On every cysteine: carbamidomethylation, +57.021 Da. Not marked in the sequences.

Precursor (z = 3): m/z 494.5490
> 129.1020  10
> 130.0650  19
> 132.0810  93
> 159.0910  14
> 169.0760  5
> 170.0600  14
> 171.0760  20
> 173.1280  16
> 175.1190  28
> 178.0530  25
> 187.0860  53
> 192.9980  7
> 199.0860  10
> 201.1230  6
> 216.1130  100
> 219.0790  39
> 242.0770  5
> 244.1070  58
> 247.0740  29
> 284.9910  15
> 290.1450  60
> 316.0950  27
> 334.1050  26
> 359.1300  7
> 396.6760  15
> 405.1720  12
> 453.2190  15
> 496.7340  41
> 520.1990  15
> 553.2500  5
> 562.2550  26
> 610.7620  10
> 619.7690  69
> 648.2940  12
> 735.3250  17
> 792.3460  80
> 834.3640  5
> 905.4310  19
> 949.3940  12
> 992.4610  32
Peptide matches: {"GWDMSLGSKDDDR": 0.99}
Elemental formula: C60H92N18O24S
Calculated mass: 1480.6253 Da
Precursor mass error: -0.1 ppm
Intensity explained: 73%
Order not fixed by the main ion series: G1-W2
Interpreted peaks:
> 129.1020  10 unassigned
> 130.0650  19 unassigned
> 132.0810  93 unassigned
> 159.0910  14 immonium W
> 169.0760  5 unassigned
> 170.0600  14 unassigned
> 171.0760  20 unassigned
> 173.1280  16 internal-SL-28
> 175.1190  28 y1
> 178.0530  25 unassigned
> 187.0860  53 unassigned
> 192.9980  7 unassigned
> 199.0860  10 unassigned
> 201.1230  6 internal-SL
> 216.1130  100 a2
> 219.0790  39 internal-MS
> 242.0770  5 unassigned
> 244.1070  58 b2
> 247.0740  29 internal-DM
> 284.9910  15 unassigned
> 290.1450  60 y2
> 316.0950  27 internal-DMS-18
> 334.1050  26 internal-DMS
> 359.1300  7 b3
> 396.6760  15 y7^2+
> 405.1720  12 y3
> 453.2190  15 y8^2+
> 496.7340  41 y9^2+
> 520.1990  15 y4
> 553.2500  5 y10-18^2+
> 562.2550  26 y10^2+
> 610.7620  10 y11-18^2+
> 619.7690  69 y11^2+
> 648.2940  12 y5
> 735.3250  17 y6
> 792.3460  80 y7
> 834.3640  5 unassigned
> 905.4310  19 y8
> 949.3940  12 unassigned
> 992.4610  32 y9

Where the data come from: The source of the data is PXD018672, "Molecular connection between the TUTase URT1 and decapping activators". Sample source (organism): Arabidopsis thaliana. Proteolysis was carried out with trypsin.